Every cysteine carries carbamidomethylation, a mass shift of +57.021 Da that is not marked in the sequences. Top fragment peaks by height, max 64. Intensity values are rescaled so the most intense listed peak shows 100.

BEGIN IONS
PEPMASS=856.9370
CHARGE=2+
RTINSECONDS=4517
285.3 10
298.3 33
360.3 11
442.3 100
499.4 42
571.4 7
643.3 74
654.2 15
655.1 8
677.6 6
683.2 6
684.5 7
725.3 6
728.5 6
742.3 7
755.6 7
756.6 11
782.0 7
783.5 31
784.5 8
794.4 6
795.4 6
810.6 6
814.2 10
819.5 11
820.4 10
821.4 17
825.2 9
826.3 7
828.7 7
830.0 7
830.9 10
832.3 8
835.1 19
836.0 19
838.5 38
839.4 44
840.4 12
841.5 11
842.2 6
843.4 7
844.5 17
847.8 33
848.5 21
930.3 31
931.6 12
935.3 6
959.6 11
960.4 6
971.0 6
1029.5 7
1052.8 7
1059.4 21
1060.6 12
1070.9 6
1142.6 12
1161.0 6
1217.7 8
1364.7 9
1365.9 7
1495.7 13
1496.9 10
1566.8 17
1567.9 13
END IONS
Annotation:
654.2  y(6)+
930.3  y(8)+
1029.5  y(9)+
1142.6  y(10)+
442.3  b(4)+
571.4  b(5)+
684.5  b(6)+
1059.4  b(9)+
1217.7  b(11)+
1364.7  b(12)+
1495.7  b(13)+
1566.8  b(14)+
755.6  a(7)+
783.5  y(7)+ or b(7)+
847.8  precursor-H2O++
655.1  y(6)+ isotope
1060.6  b(9)+ isotope
1365.9  b(12)+ isotope
1496.9  b(13)+ isotope
1567.9  b(14)+ isotope
Top hit: IGRDELVFETGFMAK 0.99
PTMs: none
Molecular formula: C77H121N19O23S
Calculated mass: 1711.8603 Da
Precursor error: -0.5 ppm
Cleavages seen: 9 of 14
Neutral mass: 1711.859 Da

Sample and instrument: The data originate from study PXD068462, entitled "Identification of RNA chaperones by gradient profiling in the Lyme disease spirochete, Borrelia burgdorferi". The sample comes from Borreliella burgdorferi. Sample conditions: run type: fraction series; strain: B31-5A4; material: cell lysate; medium: BSK-II medium; extract: glycerol gradient 10-40% fraction; fraction: fraction 7. Digestion: trypsin. MS/MS on LTQ Orbitrap Velos, fragmentation by CID. Low-resolution MS/MS; allow 0.5 m/z on fragment masses.